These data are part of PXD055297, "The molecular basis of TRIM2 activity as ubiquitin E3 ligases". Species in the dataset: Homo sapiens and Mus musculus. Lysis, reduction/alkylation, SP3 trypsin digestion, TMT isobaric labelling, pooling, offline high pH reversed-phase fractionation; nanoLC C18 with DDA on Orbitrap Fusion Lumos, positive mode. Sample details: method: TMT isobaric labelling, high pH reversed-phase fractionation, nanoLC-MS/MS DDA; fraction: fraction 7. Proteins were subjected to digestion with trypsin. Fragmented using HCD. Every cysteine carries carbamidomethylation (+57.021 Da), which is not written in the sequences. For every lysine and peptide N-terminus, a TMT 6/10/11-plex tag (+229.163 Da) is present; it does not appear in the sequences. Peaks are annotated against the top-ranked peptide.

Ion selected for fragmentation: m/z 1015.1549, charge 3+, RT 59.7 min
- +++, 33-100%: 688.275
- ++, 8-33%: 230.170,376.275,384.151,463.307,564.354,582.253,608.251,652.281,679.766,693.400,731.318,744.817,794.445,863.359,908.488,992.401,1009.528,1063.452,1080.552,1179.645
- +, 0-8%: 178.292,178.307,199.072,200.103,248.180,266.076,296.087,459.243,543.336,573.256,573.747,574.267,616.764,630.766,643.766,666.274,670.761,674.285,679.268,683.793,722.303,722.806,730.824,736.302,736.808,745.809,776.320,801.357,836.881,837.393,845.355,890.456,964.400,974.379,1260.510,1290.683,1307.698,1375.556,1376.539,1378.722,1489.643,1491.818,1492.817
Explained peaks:
y1	376.275
y2	463.307
y3	564.354
y4	693.400
y5	794.445
y6	908.488
y7	1009.528
y9	1179.645
y10	1307.698
y11	1378.722
y12	1491.818
b2	459.243
b3	574.267
b5	776.320
b6	863.359
b7	992.401
b8	1063.452
y10-NH3	1290.683
b6-H2O	845.355
b7-H2O	974.379
b10-CH4SO	1260.510
a7	964.400
cleaved tag	230.170
y12+i	1492.817
Putative peptide: NDDDSSEAM[Oxidation]NDILAQVATNTETSK [high]
Modified residues: oxidation on M9
Molecular formula: C117[13C]8H205N31[15N]2O52S
Calculated monoisotopic mass: 3042.4341 Da
Precursor mass error: +2.9 ppm
Bonds covered: 17 of 23
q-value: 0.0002